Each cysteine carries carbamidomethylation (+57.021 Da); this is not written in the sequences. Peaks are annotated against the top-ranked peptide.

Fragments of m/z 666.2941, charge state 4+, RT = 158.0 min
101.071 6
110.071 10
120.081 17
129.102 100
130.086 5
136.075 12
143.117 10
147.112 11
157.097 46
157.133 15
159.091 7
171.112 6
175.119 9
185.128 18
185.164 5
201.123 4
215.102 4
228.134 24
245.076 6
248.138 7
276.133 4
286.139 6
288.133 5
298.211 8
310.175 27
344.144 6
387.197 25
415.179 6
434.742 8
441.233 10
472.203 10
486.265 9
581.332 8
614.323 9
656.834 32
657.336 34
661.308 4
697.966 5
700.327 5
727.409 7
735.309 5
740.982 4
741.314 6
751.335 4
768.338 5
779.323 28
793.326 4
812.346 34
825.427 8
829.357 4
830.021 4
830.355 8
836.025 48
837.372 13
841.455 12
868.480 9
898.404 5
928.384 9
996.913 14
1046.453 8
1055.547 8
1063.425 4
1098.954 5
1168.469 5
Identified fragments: 147.112 [y1 +K], 310.175 [y2 +Y], 825.427 [y6], 928.384 [y14++], 996.913 [y15++ +H], 1046.453 [y16++ +V], 697.966 [y16+++], 740.982 [y17+++ +E], 779.323 [y18+++ +D], 812.346 [y19+++ +V], 836.025 [y20+++ +A], 157.097 [b1 +(carb)-I], 228.134 [b2 +A], 793.326 [b13++], 130.086 [y1-NH3], 129.102 [a1], 143.117 [int AV-CO], 171.112 [int AV], 215.102 [int VD], 245.076 [int DE], 286.139 [int AVD], 344.144 [int VDE], 415.179 [int AVDE], 101.071 [Q immonium], 110.071 [H immonium], 120.081 [F immonium], 136.075 [Y immonium], 159.091 [W immonium], 741.314 [y17+++ iso1]
Interpretation: (carb)-IAVDEVHCCSQWGHDFRPDYK - 0.99
PTMs: carbamylation on the N-terminus; Elemental formula: C115H164N34O36S2; Calculated mass: 2661.1489 Da; Intensity explained: 59%; Cleavages seen: 11 of 20
Probably mixed in: QFDVNLQVPDR, charge 2, m/z 665.84; its peaks: 175.119 [y1], 276.133 [b2], 387.197 [y3], 486.265 [y4], 614.323 [y5], 727.409 [y6], 841.455 [y7], 1055.547 [y9]

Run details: Sample: Homo sapiens. The sample: material: cell line; strain: 59M. Peptides were generated by digestion with trypsin. Fragment ions were generated by HCD.